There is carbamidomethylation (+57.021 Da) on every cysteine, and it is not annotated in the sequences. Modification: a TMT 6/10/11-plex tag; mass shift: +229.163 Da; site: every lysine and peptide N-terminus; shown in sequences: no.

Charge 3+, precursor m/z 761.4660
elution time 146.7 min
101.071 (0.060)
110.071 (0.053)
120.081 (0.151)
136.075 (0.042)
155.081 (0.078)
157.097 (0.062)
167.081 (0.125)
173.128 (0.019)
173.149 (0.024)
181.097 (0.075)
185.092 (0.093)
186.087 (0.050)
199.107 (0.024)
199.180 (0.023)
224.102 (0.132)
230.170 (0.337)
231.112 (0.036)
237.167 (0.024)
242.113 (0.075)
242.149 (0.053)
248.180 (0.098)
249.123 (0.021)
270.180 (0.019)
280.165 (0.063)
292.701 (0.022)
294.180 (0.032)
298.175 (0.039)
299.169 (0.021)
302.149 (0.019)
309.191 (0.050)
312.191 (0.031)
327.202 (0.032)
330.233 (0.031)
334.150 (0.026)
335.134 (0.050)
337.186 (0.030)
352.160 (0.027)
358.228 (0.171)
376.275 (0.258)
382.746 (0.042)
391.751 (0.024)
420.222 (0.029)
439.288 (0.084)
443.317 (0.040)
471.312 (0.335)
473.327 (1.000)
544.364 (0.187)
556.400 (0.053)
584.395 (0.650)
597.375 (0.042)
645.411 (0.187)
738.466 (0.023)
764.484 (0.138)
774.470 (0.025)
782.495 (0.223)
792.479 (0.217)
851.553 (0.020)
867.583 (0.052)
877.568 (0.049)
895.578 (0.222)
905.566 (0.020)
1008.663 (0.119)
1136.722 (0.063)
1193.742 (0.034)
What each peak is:
101.071  imm(Q)
120.081  imm(F)
155.081  internal GP
157.097  internal PS-CO
167.081  internal PS-H2O
181.097  internal PT-H2O
185.092  internal PS
186.087  internal QG
199.107  internal PT
224.102  internal GPS-H2O
230.170  intact tag
231.112  internal FT-H2O
237.167  y(2)²⁺
242.113  internal GPS
242.149  internal LQ
249.123  internal FT
280.165  internal PSI-H2O
294.180  internal LPT-H2O
298.175  internal PSI
299.169  internal LQG
312.191  internal LPT
330.233  a(1)
358.228  b(1)
376.275  y(1)
443.317  a(2)
471.312  b(2)
473.327  y(2)
544.364  y(3)
556.400  a(3)
584.395  b(3)
645.411  y(4)
764.484  b(5)-H2O
774.470  y(5)-H2O
782.495  b(5)
792.479  y(5)
867.583  a(6)
877.568  b(6)-H2O
895.578  b(6)
905.566  y(6)
1008.663  b(7)
1136.722  b(8)
1193.742  b(9)
Match: QLLPTLLQGPSIFTAPK
Reliability: 99%
Formula: C102[13C]8H182N22[15N]2O27 | Precursor error: -2.3 ppm | Explained intensity: 88% | Backbone bonds with an ion: 14 of 16 | Protein: Putative helicase MOV-10 (Mov10, P23249) | Protein positions: 303-319

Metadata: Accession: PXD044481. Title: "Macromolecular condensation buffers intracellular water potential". Taxon: Mus musculus. Sample conditions: material: primary lung fibroblasts; tmt channels: control, hypoosmotic, hyperosmotic, low temperature, high temperature (duplicates) mixed in one run. The digestion used trypsin. The fragmentation method was HCD, and the measurements were made on Q Exactive.